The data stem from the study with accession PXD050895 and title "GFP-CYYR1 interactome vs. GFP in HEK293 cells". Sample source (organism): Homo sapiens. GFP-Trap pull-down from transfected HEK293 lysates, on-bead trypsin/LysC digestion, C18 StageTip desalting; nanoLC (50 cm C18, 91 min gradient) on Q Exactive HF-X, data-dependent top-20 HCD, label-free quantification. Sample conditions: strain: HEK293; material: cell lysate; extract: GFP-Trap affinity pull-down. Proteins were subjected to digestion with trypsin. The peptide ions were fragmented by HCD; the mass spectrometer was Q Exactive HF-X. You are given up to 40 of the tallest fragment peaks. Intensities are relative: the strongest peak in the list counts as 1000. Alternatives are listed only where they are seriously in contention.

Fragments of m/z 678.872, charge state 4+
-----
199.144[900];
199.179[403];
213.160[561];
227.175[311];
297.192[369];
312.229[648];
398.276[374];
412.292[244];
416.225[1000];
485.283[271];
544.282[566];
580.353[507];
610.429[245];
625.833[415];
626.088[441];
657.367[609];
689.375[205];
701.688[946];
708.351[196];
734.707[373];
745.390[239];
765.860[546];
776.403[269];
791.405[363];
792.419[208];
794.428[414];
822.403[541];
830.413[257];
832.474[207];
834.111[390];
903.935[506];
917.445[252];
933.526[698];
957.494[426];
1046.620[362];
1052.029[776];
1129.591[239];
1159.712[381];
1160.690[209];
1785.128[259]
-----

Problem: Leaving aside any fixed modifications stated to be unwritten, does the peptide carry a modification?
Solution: No modifications to list.

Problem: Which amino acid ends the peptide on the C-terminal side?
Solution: Arginine, R.

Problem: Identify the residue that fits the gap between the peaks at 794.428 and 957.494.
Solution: Between the peaks lies a gap of 163.066, matching tyrosine (Y), for which the residue mass is 163.063.

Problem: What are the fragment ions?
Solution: 416.225 -> y4 | 544.282 -> y5 | 657.367 -> y6 | 794.428 -> y7 | 957.494 -> y8 | 708.351 -> y12^2 | 765.860 -> y13^2 | 822.403 -> y14^2 | 903.935 -> y15^2 | 1052.029 -> y18^2 | 701.688 -> y18^3 | 734.707 -> y19^3 | 791.405 -> y21^3 | 834.111 -> y22^3 | 625.833 -> y22^4 | 213.160 -> b2 | 412.292 -> b4 | 610.429 -> b6 | 199.144 -> VV internal | 297.192 -> PAK internal | 398.276 -> KAVV internal | 626.088 -> y22^4 M+1

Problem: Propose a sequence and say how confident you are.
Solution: VIKAVVPAKYLDEDTIYHLQPSGR (very strong, 99%)